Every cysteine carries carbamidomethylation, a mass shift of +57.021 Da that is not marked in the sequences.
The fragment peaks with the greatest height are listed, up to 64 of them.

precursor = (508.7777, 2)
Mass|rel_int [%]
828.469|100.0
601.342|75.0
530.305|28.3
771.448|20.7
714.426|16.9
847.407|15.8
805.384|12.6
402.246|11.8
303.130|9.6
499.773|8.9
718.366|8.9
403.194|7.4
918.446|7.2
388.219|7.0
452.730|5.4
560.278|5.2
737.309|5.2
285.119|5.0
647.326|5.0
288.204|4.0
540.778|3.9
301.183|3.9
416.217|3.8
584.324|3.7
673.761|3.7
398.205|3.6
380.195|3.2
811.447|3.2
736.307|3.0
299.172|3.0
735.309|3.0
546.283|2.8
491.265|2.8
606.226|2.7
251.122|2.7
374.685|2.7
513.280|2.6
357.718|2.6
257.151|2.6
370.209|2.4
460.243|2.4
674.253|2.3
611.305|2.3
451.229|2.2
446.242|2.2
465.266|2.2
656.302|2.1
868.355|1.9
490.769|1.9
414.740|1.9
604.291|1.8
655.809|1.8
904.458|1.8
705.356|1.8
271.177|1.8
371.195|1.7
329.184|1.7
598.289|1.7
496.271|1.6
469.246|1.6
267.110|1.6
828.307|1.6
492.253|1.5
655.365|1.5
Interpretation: STGGLAQNLR
Confidence: very strong
Alternatives: n/a
Elemental formula: C41H73N15O15; Monoisotopic mass: 1015.5411 Da; Error: -0.2 ppm; Cleavages seen: 8 of 9; From protein: ABC1 domain protein (MXAN_0725, Q1DED0); Residues: 405-414; Stretches of unproven order: L9-R10
Interpreted peaks:
mz,ion
271.177,y2-NH3
285.119,b4-H2O
288.204,y2
299.172,int GGLA
303.130,b4
329.184,int TGGL
357.718,y6^2
370.209,int GLAQ
388.219,a5
398.205,b5-H2O
402.246,y3
414.740,y8^2
416.217,b5
465.266,y9^2
469.246,b6-H2O
499.773,prec-H2O^2
513.280,y4-NH3
530.305,y4
598.289,b7-NH3
601.342,y5
714.426,y6
771.448,y7
811.447,y8-NH3
828.469,y8
Looks chimeric with: VAEATNWAR (2+, m/z 509.26): b4 371.195, y4 546.283, y5 647.326, y6 718.366, y7 847.407, y8 918.446

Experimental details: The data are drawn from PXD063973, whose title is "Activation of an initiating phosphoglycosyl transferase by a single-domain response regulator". The sample was sourced from Myxococcus xanthus DK 1622. Conditions of this sample: strain: DK1622 background; material: cells. The proteins underwent trypsin digestion. The mass spectrometer used was Orbitrap Exploris 480, with HCD as the fragmentation method.